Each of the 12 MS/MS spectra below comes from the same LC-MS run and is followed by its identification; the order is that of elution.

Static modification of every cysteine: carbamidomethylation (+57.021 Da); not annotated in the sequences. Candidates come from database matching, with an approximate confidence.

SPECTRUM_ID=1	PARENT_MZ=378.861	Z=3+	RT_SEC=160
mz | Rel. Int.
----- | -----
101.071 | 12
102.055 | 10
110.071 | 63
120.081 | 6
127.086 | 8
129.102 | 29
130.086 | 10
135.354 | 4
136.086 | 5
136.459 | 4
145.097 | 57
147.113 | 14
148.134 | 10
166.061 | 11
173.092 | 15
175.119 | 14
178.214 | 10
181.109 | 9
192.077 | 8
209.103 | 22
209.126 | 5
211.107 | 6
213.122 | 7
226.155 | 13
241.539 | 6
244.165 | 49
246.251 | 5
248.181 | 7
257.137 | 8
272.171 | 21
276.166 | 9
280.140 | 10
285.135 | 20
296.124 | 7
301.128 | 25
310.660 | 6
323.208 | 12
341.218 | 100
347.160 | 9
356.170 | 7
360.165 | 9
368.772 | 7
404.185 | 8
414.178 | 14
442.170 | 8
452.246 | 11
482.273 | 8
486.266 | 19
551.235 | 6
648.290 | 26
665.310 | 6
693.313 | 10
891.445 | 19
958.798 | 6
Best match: TAAHFHEPPK
Probability correct: 0.99
Chemical formula: C52H75N15O14
Precursor neutral mass: 1133.561 Da
Labelled peaks: immonium E at 102.06, immonium H at 110.07, immonium F at 120.08, y(1)-18 at 129.10, y(1)-17 at 130.09, a(2) at 145.10, y(1) at 147.11, b(2) at 173.09, int(AH-28) at 181.11, int(AH) at 209.10, y(2)-18 at 226.16, y(2) at 244.17, int(HF-28) at 257.14, int(AAH) at 280.14, int(HF) at 285.14, y(3)-18 at 323.21, y(3) at 341.22, int(AHF) at 356.17, int(FHE) at 414.18, y(4)-18 at 452.25, int(HFHE) at 551.24, b(6) at 665.31, y(7) at 891.45

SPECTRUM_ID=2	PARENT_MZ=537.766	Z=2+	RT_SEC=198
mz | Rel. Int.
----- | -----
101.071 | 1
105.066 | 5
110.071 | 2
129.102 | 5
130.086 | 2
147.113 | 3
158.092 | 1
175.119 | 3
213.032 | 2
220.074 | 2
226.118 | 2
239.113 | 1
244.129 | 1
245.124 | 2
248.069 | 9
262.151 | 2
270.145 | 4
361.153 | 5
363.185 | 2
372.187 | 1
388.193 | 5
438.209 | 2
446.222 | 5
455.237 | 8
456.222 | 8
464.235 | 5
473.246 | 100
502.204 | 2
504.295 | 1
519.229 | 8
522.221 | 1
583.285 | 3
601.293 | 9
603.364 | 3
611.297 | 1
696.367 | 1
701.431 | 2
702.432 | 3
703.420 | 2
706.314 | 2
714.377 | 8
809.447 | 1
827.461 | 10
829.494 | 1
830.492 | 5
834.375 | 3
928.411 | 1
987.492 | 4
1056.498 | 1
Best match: SCLIHTSEK
Probability correct: 0.99
Chemical formula: C44H75N13O16S
Precursor neutral mass: 1073.517 Da
Labelled peaks: immonium H at 110.07, y(1)-18 at 129.10, y(1)-17 at 130.09, y(1) at 147.11, a(2) at 220.07, b(2) at 248.07, b(3) at 361.15, y(3) at 363.19, y(4)-18 at 446.22, y(4) at 464.24, y(5)-18 at 583.29, y(5) at 601.29, b(5) at 611.30, y(6)-18 at 696.37, y(6) at 714.38, y(7)-18 at 809.45, y(7) at 827.46, b(8) at 928.41, y(8) at 987.49

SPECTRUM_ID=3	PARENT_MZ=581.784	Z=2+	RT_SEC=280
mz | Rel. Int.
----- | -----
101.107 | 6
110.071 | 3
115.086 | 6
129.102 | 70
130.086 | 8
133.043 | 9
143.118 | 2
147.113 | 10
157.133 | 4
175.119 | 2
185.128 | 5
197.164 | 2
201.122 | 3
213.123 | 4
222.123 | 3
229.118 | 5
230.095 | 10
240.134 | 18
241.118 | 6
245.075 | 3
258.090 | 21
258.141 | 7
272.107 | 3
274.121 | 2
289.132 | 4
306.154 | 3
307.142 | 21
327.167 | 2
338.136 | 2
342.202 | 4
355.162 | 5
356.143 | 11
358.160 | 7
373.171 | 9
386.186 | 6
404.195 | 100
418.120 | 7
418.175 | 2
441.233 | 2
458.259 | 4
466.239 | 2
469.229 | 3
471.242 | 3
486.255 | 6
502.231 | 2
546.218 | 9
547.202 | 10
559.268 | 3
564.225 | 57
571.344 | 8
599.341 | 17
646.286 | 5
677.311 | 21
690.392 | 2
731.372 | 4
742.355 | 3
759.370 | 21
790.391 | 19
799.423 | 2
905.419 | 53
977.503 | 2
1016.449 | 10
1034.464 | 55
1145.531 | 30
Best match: KEDLICPCK
Probability correct: 0.99
Chemical formula: C48H83N13O16S2
Precursor neutral mass: 1161.553 Da
Labelled peaks: a(1) at 101.11, y(1)-18 at 129.10, y(1)-17 at 130.09, immonium C(cam) at 133.04, y(1) at 147.11, int(DL-28) at 201.12, int(DL) at 229.12, int(CP-28) at 230.10, b(2)-18 at 240.13, b(2)-17 at 241.12, int(ED) at 245.08, int(CP) at 258.09, b(2) at 258.14, int(IC) at 274.12, y(2)-18 at 289.13, y(2) at 307.14, int(DLI) at 342.20, b(3)-18 at 355.16, b(3)-17 at 356.14, int(EDL) at 358.16, b(3) at 373.17, y(3)-18 at 386.19, y(3) at 404.20, int(CPC) at 418.12, a(4) at 458.26, b(4)-17 at 469.23, int(EDLI) at 471.24, b(4) at 486.26, int(DLIC) at 502.23, y(4)-18 at 546.22, y(4)-17 at 547.20, y(4) at 564.23, a(5) at 571.34, b(5) at 599.34, y(5) at 677.31, a(6) at 731.37, b(6) at 759.37, y(6) at 790.39, y(7) at 905.42, b(8) at 1016.45, y(8) at 1034.46

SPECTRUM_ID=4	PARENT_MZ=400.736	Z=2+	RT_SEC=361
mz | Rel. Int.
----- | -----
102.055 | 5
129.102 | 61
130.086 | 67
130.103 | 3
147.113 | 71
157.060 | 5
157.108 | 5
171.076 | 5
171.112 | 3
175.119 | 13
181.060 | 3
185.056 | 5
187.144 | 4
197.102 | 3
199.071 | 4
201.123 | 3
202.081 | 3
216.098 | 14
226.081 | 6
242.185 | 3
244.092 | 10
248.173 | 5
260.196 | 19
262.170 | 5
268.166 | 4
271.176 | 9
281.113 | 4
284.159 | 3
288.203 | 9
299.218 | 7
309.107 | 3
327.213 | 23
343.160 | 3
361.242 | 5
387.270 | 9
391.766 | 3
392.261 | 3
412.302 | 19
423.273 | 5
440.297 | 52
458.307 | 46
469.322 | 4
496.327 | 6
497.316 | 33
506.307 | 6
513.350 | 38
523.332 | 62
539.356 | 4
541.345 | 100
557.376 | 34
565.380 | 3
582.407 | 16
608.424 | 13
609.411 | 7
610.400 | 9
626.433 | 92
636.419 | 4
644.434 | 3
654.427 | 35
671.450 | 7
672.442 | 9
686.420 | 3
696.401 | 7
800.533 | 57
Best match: NEVAVLR
Probability correct: 0.90
Chemical formula: C34H61N11O11
Precursor neutral mass: 799.457 Da
Labelled peaks: immonium E at 102.06, y(1)-18 at 157.11, y(1) at 175.12, a(2) at 216.10, b(2)-18 at 226.08, b(2) at 244.09, y(2)-17 at 271.18, y(2) at 288.20, b(3) at 343.16, y(3) at 387.27, y(4)-18 at 440.30, y(4) at 458.31, y(5) at 557.38, y(6) at 686.42

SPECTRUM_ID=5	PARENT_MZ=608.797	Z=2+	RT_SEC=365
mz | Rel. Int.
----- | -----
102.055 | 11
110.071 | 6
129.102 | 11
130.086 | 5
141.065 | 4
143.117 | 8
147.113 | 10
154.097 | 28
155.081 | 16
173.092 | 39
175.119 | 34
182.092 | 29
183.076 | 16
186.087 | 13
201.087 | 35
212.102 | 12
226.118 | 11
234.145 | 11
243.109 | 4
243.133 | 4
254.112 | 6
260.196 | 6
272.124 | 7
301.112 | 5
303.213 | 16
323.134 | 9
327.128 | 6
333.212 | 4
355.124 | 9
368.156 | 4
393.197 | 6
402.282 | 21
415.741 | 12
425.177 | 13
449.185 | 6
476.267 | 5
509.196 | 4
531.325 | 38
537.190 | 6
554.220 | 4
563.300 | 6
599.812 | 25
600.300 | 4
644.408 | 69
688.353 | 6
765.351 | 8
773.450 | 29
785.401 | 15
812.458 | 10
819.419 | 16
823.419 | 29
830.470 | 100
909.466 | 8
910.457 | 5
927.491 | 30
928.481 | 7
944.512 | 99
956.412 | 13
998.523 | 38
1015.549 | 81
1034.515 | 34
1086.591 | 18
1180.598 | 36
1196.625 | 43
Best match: (pyro)-QAPNPYSSEIK
Probability correct: 0.90
Chemical formula: C54H81N13O19
Precursor neutral mass: 1215.579 Da
Labelled peaks: immonium E at 102.06, y(1)-18 at 129.10, y(1)-17 at 130.09, y(1) at 147.11, a(2) at 155.08, b(2) at 183.08, y(2) at 260.20, y(4) at 476.27, y(5) at 563.30, y(7) at 823.42, y(9) at 1034.52

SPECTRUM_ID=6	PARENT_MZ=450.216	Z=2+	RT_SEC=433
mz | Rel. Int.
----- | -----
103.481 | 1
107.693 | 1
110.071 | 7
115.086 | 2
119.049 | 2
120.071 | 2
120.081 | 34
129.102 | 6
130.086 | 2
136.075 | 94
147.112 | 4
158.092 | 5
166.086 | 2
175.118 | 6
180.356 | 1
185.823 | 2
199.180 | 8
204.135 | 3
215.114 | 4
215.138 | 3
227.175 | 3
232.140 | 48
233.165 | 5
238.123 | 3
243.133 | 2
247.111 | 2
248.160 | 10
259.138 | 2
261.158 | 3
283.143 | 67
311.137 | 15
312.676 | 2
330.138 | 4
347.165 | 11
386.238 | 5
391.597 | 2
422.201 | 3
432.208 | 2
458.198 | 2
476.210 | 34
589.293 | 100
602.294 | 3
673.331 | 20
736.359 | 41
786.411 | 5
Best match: YFIEDGR
Probability correct: 0.99
Chemical formula: C41H58N10O13
Precursor neutral mass: 898.417 Da
Labelled peaks: immonium F at 120.08, immonium Y at 136.08, y(1)-17 at 158.09, y(1) at 175.12, y(2)-17 at 215.11, int(IE-28) at 215.14, y(2) at 232.14, int(FI-28) at 233.17, int(IE) at 243.13, int(FI) at 261.16, a(2) at 283.14, b(2) at 311.14, y(3)-17 at 330.14, y(3) at 347.17, y(4)-18 at 458.20, y(4) at 476.21, y(5) at 589.29, y(6) at 736.36

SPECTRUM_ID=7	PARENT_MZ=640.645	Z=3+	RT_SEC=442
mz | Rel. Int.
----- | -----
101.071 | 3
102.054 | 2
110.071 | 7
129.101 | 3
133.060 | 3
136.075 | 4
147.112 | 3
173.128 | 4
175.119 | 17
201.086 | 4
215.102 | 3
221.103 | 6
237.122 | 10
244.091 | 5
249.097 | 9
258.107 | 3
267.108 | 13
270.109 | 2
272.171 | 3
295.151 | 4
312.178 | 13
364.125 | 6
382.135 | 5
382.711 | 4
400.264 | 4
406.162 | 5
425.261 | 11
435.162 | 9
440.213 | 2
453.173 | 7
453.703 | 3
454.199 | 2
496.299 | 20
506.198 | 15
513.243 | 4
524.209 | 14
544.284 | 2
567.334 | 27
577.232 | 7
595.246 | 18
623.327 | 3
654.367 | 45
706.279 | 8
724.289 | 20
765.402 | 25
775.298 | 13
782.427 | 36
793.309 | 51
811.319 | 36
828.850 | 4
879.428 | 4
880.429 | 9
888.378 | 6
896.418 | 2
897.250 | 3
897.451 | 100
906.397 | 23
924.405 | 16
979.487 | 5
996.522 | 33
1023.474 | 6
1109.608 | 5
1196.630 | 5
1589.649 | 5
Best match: EHDAAAESLVDQSAALHR
Probability correct: 0.99
Chemical formula: C79H126N26O30
Precursor neutral mass: 1918.913 Da
Labelled peaks: immonium Q at 101.07, a(1) at 102.05, immonium H at 110.07, y(1) at 175.12, int(AE) at 201.09, int(VD) at 215.10, int(DQ) at 244.09, b(2)-18 at 249.10, int(DAA) at 258.11, b(2) at 267.11, y(2)-17 at 295.15, y(2) at 312.18, b(3)-18 at 364.13, b(3) at 382.14, y(7)-18^2 at 382.71, b(8)^2 at 406.16, y(3) at 425.26, b(4)-18 at 435.16, b(4) at 453.17, b(9)-18^2 at 453.70, y(4) at 496.30, b(5)-18 at 506.20, b(5) at 524.21, y(5) at 567.33, b(6)-18 at 577.23, b(6) at 595.25, y(6) at 654.37, b(7)-18 at 706.28, b(7) at 724.29, y(7)-17 at 765.40, y(7) at 782.43, b(8)-18 at 793.31, b(8) at 811.32, y(8)-17 at 880.43, y(8) at 897.45, b(9)-18 at 906.40, b(9) at 924.41, y(9)-17 at 979.49, y(9) at 996.52, b(10) at 1023.47, y(10) at 1109.61, y(11) at 1196.63

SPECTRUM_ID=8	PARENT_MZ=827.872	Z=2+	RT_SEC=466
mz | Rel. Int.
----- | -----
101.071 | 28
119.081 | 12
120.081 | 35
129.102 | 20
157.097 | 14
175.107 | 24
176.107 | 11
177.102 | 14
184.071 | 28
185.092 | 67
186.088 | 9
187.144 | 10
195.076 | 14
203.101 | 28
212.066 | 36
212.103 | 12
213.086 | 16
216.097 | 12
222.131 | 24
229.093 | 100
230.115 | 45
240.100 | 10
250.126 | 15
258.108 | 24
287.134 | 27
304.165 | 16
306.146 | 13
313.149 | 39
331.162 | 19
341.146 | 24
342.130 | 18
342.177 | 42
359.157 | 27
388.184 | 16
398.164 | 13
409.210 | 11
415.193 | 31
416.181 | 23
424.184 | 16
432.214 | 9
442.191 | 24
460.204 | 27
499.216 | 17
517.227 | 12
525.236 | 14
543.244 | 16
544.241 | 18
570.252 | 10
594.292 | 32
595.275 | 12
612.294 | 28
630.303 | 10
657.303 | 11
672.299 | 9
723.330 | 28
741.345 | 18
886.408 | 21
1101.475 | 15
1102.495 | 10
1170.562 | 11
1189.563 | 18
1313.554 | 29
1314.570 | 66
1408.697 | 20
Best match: NNLPDSQYCTSLDK
Probability correct: 0.90
Chemical formula: C68H107N19O27S
Precursor neutral mass: 1653.729 Da
Labelled peaks: immonium Q at 101.07, y(1)-18 at 129.10, b(2)-17 at 212.07, b(2) at 229.09, b(3) at 342.18, y(8)-17^2 at 499.22, y(6) at 723.33, y(7) at 886.41, y(9) at 1101.48, y(11) at 1313.55

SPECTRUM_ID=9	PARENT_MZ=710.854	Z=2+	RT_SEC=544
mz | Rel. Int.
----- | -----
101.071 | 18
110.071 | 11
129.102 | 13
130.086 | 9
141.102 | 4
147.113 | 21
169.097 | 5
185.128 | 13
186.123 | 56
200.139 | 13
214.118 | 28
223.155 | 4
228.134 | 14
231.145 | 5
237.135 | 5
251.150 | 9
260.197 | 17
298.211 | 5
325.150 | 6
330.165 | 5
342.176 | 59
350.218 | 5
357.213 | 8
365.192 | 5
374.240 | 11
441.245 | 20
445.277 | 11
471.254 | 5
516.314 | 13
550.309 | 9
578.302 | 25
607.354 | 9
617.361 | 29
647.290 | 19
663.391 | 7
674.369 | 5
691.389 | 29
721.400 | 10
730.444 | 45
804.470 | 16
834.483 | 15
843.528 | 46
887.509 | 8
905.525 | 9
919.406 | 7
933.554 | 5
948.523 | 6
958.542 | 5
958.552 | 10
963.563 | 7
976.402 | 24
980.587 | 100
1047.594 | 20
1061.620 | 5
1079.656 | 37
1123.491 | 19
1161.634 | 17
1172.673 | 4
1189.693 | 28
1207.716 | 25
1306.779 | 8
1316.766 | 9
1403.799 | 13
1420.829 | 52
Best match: IALFGGSQPQSCR
Probability correct: 0.90
Chemical formula: C60H97N19O19S
Precursor neutral mass: 1419.693 Da
Labelled peaks: immonium Q at 101.07, b(2) at 185.13, b(3) at 298.21, b(4) at 445.28, y(5) at 647.29, y(8) at 919.41, y(10) at 1123.49

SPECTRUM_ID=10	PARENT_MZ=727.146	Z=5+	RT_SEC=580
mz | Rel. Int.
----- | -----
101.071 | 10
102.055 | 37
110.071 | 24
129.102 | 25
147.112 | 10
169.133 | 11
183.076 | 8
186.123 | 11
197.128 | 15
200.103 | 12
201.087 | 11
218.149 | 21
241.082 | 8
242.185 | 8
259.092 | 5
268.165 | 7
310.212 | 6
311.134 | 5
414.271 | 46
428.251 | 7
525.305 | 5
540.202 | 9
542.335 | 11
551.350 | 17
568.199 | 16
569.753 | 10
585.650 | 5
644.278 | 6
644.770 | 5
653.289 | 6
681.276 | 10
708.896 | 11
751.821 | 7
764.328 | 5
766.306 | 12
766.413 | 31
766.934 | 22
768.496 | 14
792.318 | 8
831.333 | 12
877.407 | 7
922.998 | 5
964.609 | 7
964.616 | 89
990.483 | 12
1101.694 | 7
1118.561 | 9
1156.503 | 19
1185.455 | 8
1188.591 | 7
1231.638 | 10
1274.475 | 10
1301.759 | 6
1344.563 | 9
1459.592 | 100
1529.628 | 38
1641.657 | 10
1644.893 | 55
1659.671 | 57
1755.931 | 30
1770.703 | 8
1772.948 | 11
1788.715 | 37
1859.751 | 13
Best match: GKLEGADHSCTMGDAEEAQIDDEAHPVLLQPVAK
Probability correct: 0.99
Chemical formula: C152H243N43O56S2
Precursor neutral mass: 3630.694 Da
Labelled peaks: immonium Q at 101.07, immonium E at 102.06, immonium H at 110.07, y(1)-18 at 129.10, y(1) at 147.11, int(PV-28) at 169.13, int(AE-18) at 183.08, b(2) at 186.12, int(PV) at 197.13, int(AQ) at 200.10, int(AE) at 201.09, y(2) at 218.15, int(EE-18) at 241.08, int(KL) at 242.19, int(EE) at 259.09, int(PVA) at 268.17, int(PVL) at 310.21, y(4) at 414.27, b(4) at 428.25, y(5)-17 at 525.31, y(5) at 542.34, b(11)-18^2 at 569.75, b(12)^2 at 644.28, y(13)^2 at 708.90, y(14)^2 at 766.41, y(7) at 768.50, b(9)-18 at 877.41, y(9) at 964.62, b(11) at 1156.50, y(12) at 1301.76, b(13) at 1344.56, b(14) at 1459.59, b(16)-18 at 1641.66, y(15) at 1644.89, b(16) at 1659.67, y(16)-17 at 1755.93, b(17)-18 at 1770.70, y(16) at 1772.95, b(17) at 1788.72, b(18) at 1859.75

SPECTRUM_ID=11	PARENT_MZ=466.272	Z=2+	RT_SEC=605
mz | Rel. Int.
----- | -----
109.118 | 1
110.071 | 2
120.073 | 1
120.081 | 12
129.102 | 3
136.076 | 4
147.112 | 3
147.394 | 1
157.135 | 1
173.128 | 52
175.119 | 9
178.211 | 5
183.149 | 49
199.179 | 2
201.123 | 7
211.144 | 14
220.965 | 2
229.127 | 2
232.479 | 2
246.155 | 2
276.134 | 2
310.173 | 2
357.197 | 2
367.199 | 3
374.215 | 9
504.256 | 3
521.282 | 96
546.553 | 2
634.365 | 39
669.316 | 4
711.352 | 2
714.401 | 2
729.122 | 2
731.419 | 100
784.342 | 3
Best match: SLPIFQAR
Probability correct: 0.99
Chemical formula: C43H70N12O11
Precursor neutral mass: 930.529 Da
Labelled peaks: immonium F at 120.08, a(2) at 173.13, y(1) at 175.12, int(LP-28) at 183.15, b(2) at 201.12, int(LP) at 211.14, y(2)-17 at 229.13, y(2) at 246.16, int(FQ) at 276.13, y(3) at 374.22, y(4)-17 at 504.26, y(4) at 521.28, y(5) at 634.37, y(6) at 731.42

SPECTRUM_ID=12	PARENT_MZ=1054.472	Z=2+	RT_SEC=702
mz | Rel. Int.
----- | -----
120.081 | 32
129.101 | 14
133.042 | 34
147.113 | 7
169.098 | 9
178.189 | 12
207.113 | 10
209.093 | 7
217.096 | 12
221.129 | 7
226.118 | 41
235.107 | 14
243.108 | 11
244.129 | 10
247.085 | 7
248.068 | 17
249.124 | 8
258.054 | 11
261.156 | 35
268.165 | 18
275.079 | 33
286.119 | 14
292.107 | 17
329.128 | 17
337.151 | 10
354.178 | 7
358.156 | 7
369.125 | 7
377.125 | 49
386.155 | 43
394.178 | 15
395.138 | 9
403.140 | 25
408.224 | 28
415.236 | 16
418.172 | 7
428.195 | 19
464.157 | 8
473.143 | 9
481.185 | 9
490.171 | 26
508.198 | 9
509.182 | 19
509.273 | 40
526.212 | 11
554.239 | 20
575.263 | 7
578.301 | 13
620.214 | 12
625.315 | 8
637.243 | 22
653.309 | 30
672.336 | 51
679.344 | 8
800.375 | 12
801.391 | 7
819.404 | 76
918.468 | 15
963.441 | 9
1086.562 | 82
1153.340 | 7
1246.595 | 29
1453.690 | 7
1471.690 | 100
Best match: FSCNQPQCPAVFYTFNK
Probability correct: 0.99
Chemical formula: C95H134N24O27S2
Precursor neutral mass: 2106.929 Da
Labelled peaks: immonium F at 120.08, y(1)-18 at 129.10, immonium C(cam) at 133.04, y(1) at 147.11, int(PA) at 169.10, a(2) at 207.11, b(2)-18 at 217.10, int(TF-28) at 221.13, int(QP) at 226.12, b(2) at 235.11, int(NQ) at 243.11, y(2)-17 at 244.13, int(CN-28) at 247.09, int(SC) at 248.07, int(TF) at 249.12, y(2) at 261.16, int(PAV) at 268.17, int(CN) at 275.08, int(CPA) at 329.13, int(QPQ) at 354.18, b(3)-18 at 377.13, b(3) at 395.14, int(CNQ) at 403.14, y(3) at 408.22, int(PAVF) at 415.24, int(CPAV) at 428.20, a(4) at 481.19, int(SCNQ) at 490.17, b(4) at 509.18, y(4) at 509.27, int(PQCPA) at 554.24, int(PAVFY) at 578.30, b(5)-17 at 620.21, b(5) at 637.24, int(PQCPAV) at 653.31, y(5) at 672.34, int(PAVFYT) at 679.34, y(13)^2 at 800.38, y(6)-18 at 801.39, y(6) at 819.40, y(7) at 918.47, y(9) at 1086.56, y(10) at 1246.60, y(12)-18 at 1453.69, y(12) at 1471.69

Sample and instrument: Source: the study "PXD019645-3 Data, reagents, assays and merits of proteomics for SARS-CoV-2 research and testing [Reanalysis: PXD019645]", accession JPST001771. Sample details: material: cells. Digestion: trypsin. What were the spectra measured on? Orbitrap Fusion Lumos.